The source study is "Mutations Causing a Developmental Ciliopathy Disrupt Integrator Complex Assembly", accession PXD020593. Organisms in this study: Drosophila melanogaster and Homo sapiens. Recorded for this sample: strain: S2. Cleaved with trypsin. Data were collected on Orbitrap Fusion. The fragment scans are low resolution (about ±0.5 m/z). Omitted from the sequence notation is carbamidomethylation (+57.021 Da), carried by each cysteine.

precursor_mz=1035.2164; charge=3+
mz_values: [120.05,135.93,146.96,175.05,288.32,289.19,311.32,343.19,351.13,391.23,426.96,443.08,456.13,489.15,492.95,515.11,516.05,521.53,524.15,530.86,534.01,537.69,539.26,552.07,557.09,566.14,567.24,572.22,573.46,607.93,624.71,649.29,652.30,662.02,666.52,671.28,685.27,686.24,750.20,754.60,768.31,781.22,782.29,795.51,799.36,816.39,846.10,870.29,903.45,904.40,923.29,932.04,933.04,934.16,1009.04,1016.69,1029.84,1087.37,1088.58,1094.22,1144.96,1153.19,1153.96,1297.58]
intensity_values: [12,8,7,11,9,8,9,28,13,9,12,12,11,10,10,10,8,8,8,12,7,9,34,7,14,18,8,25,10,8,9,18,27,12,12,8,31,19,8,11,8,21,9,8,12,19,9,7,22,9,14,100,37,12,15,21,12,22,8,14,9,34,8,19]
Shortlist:
1. DINITLEPEESPPGVSQPLALSMLGQVLR | 0.99
Formula: C136H227N35O45S | Precursor error: +0.1 ppm | From protein: D12 (D12, Q9VLL1) | Residues: 875-903
Peak labels: 175.05 [y1], 288.32 [y2], 515.11 [y4], 572.22 [y5], 685.27 [y6], 816.39 [y7], 903.45 [y8], 1016.69 [y9], 1087.37 [y10], 1297.58 [y12], 649.29 [y12++], 932.04 [y18++], 1153.19 [y22++], 456.13 [b4], 557.09 [b5], 1009.04 [b19++], 539.26 [b5-H2O], 652.30 [b6-H2O], 781.22 [b7-H2O], 343.19 [b3 or y6++], 799.36 [b7 or y7-NH3], 904.40 [y8 isotope]